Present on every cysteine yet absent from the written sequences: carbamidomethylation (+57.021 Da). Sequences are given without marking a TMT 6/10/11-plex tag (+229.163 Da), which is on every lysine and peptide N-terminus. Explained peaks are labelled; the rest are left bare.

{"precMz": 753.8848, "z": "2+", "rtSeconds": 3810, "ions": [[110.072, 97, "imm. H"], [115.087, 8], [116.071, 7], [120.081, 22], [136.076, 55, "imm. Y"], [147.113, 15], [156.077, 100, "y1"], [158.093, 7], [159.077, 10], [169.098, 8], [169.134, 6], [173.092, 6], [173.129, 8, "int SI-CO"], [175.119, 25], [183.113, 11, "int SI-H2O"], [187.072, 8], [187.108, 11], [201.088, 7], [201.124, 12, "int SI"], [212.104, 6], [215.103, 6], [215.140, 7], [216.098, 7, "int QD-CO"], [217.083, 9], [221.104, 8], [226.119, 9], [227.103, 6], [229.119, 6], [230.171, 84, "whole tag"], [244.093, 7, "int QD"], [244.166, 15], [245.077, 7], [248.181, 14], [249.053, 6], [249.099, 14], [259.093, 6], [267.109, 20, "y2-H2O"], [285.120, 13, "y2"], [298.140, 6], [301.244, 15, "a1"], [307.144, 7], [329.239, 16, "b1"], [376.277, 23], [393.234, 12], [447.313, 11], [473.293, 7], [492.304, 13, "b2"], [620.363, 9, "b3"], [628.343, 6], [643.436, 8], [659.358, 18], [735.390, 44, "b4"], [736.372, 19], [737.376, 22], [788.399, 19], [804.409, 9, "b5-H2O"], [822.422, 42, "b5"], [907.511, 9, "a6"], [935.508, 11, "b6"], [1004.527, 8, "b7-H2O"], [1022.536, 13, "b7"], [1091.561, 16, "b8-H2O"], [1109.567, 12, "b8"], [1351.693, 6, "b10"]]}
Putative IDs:
- VYQDSISSLEH | 99%
Mods: only the fixed ones
Molecular formula: C63[13C]4H104N15[15N]O23
Calculated mass: 1505.7565 Da
Precursor mass error: -0.9 ppm
Backbone bonds with an ion: 10 of 10
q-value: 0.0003
Protein match: Delta(3,5)-Delta(2,4)-dienoyl-CoA isomerase, mitochondrial (Dmel\CG9577, Q9W5W8)
Residues: 134-144
Precursor neutral mass: 1505.755 Da
Termini: one end was not made by the enzyme
Residues whose order the peaks leave open: none

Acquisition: The material is from Drosophila melanogaster. Recorded for this sample: extract: iPOND streptavidin pull-down of EdU-labelled nascent chromatin; multiplexed conditions: EdU pulse and thymidine chase replicates. Proteolytic enzyme: trypsin. Which fragmentation method? HCD.